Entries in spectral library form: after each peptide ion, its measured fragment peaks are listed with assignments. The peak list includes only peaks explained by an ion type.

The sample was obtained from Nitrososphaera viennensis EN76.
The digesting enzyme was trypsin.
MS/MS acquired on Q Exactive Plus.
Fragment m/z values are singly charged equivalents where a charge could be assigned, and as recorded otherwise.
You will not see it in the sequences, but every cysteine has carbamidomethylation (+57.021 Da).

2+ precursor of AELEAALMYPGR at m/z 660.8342
m=102.055 i=13 immonium E
m=136.076 i=34 immonium Y
m=143.081 i=2 internal-AA
m=155.082 i=5 internal-PG
m=173.092 i=44 a(2)
m=175.118 i=11 y(1)
m=201.087 i=100 b(2)
m=215.139 i=17 internal-EL-CO
m=225.124 i=5 internal-EL-H2O
m=243.134 i=38 internal-EL
m=272.123 i=11 internal-EAA
m=296.158 i=2 b(3)-H2O
m=312.167 i=22 y(3)-NH3
m=314.171 i=50 b(3)
m=329.193 i=53 y(3)
m=385.206 i=13 internal-LEAA
m=415.219 i=2 a(4)
m=425.203 i=3 b(4)-H2O
m=443.212 i=12 b(4)
m=475.228 i=3 y(4)-NH3
m=492.257 i=50 y(4)
m=514.250 i=5 b(5)
m=585.285 i=8 b(6)
m=623.296 i=73 y(5)
m=736.381 i=68 y(6)
m=807.418 i=73 y(7)
m=878.455 i=89 y(8)
m=989.483 i=2 y(9)-H2O
m=1007.494 i=56 y(9)
m=1120.576 i=22 y(10)
ID confidence: secure, 99%

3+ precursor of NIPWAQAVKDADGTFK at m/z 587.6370
m=129.102 i=17 y(1)-H2O
m=130.086 i=7 y(1)-NH3
m=147.113 i=9 y(1)
m=159.092 i=2 immonium W
m=200.103 i=3 internal-AQ
m=200.139 i=100 a(2)
m=228.135 i=13 b(2)
m=271.139 i=1 internal-AQA
m=284.139 i=23 y(5)++
m=294.181 i=4 y(2)
m=355.176 i=11 internal-PWA
m=452.248 i=10 y(4)
m=483.237 i=7 internal-PWAQ
m=511.929 i=1 y(14)+++
m=554.273 i=9 internal-PWAQA
m=638.314 i=3 y(6)
m=653.338 i=1 internal-PWAQAV
m=710.346 i=1 y(13)-NH3++
m=718.858 i=3 y(13)++
m=753.340 i=10 y(7)
m=881.435 i=11 y(8)
m=980.502 i=8 y(9)
m=1051.541 i=9 y(10)
m=1179.597 i=2 y(11)
m=1250.637 i=23 y(12)
m=1533.766 i=20 y(14)
ID confidence: secure, 99%

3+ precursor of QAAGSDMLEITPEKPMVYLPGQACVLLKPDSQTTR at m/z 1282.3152
m=271.141 i=3 b(3)
m=283.141 i=8 internal-PGQ
m=354.176 i=6 y(6)++
m=355.199 i=12 internal-PEK
m=512.209 i=5 b(6)-H2O
m=513.196 i=28 b(6)-NH3
m=592.306 i=37 y(5)
m=613.276 i=4 internal-PGQACV
m=644.237 i=10 b(7)-NH3
m=757.326 i=6 b(8)-NH3
m=774.342 i=7 b(8)
m=804.387 i=89 y(7)
m=885.373 i=2 b(9)-H2O
m=885.956 i=25 y(16)++
m=903.391 i=12 b(9)
m=932.482 i=39 y(8)
m=1016.464 i=4 b(10)
m=1045.563 i=25 y(9)
m=1099.504 i=9 b(11)-H2O
m=1117.525 i=6 b(11)
m=1158.660 i=11 y(10)
m=1187.626 i=3 y(21)++
m=1257.711 i=4 y(11)
m=1364.693 i=3 y(24)++
m=1417.738 i=10 y(12)
m=1488.787 i=6 y(13)
m=1673.854 i=5 y(15)
m=1770.918 i=100 y(16)
m=1884.007 i=7 y(17)
m=2374.259 i=2 y(21)
ID confidence: secure, 99%

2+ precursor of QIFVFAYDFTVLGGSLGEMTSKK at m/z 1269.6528
m=214.155 i=54 a(2)
m=242.150 i=52 b(2)
m=371.210 i=25 b(3)-H2O
m=372.193 i=25 b(3)-NH3
m=389.217 i=80 b(3)
m=394.213 i=9 internal-FVF
m=471.263 i=36 b(4)-NH3
m=488.284 i=28 b(4)
m=618.326 i=15 b(5)-NH3
m=1037.530 i=12 y(10)
m=1094.544 i=100 y(11)
m=1207.647 i=90 y(12)
m=1306.689 i=23 y(13)
m=1407.768 i=16 y(14)
m=1554.827 i=71 y(15)
m=1669.841 i=42 y(16)
m=1832.905 i=90 y(17)
m=1903.926 i=62 y(18)
m=2051.006 i=47 y(19)
ID confidence: secure, 99%

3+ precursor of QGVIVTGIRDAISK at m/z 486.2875
m=101.072 i=9 a(1)
m=129.102 i=100 y(1)-H2O
m=130.086 i=29 y(1)-NH3
m=147.113 i=56 y(1)
m=168.077 i=21 b(2)-H2O
m=169.062 i=5 b(2)-NH3
m=185.165 i=35 internal-VI-CO
m=186.087 i=17 b(2)
m=213.160 i=7 internal-VI
m=216.134 i=14 y(2)-H2O
m=234.145 i=67 y(2)
m=267.144 i=5 b(3)-H2O
m=270.180 i=10 internal-GVI
m=380.231 i=8 b(4)-H2O
m=381.210 i=12 b(4)-NH3
m=480.281 i=6 precursor-H2O+++
m=511.290 i=6 b(10)-H2O++
m=586.849 i=12 y(11)++
m=603.356 i=11 b(12)-H2O++
m=859.488 i=6 y(8)
m=960.548 i=38 y(9)
m=1059.614 i=84 y(10)
ID confidence: secure, 99%